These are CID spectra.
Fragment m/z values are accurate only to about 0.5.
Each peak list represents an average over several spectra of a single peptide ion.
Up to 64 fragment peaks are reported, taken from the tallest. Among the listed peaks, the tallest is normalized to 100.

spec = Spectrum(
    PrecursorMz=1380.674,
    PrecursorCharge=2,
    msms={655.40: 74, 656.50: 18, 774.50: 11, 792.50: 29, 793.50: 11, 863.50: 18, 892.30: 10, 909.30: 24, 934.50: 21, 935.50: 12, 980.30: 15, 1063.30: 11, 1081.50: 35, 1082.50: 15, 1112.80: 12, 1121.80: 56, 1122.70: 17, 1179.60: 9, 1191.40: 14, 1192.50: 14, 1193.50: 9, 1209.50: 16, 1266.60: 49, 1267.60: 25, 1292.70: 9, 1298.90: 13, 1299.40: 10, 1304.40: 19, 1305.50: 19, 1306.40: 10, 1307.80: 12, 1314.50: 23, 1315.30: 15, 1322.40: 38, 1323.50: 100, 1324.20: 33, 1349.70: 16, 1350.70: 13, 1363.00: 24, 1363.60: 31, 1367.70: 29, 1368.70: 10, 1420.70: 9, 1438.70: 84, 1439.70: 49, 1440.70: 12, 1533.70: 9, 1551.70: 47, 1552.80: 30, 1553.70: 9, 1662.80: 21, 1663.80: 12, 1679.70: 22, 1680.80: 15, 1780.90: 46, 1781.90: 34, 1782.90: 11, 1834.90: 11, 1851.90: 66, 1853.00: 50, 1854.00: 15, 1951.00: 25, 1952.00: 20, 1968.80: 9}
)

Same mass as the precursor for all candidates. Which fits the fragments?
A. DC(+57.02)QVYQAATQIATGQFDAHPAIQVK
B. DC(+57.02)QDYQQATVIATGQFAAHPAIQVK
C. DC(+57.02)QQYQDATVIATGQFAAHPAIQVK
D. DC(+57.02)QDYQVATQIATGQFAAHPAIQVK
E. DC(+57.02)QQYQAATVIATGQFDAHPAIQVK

D, that is, DC(+57.02)QDYQVATQIATGQFAAHPAIQVK. The b and y ions that match come to 9 for A, 18 for B, 16 for C, 22 for D and 10 for E.

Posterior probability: 99%
Fragment assignments: 655.40 y6, 656.50 y6 13C, 792.50 y7, 793.50 y7 13C, 863.50 y8, 892.30 b7-NH3, 909.30 b7, 934.50 y9, 935.50 y9 13C, 980.30 b8, 1063.30 b9-H2O, 1081.50 y10, 1082.50 y10 13C, 1121.80 y21²⁺, 1191.40 b10-H2O, 1192.50 b10-NH3 or y11-NH3, 1209.50 b10 or y11, 1266.60 y12, 1267.60 y12 13C, 1304.40 b11-H2O, 1305.50 b11-NH3, 1306.40 b11-NH3 13C, 1307.80 b24²⁺, 1322.40 b11, 1323.50 y24²⁺, 1349.70 y13-H2O, 1367.70 y13, 1368.70 y13 13C, 1420.70 y14-H2O, 1438.70 y14, 1439.70 y14 13C, 1533.70 y15-H2O or b14-H2O, 1551.70 y15, 1552.80 y15 13C, 1662.80 y16-NH3, 1663.80 y16-NH3 13C, 1679.70 b15, 1680.80 b15 13C, 1780.90 y17, 1781.90 y17 13C, 1834.90 y18-NH3, 1851.90 y18, 1853.00 y18 13C, 1951.00 y19, 1952.00 y19 13C, 1968.80 b18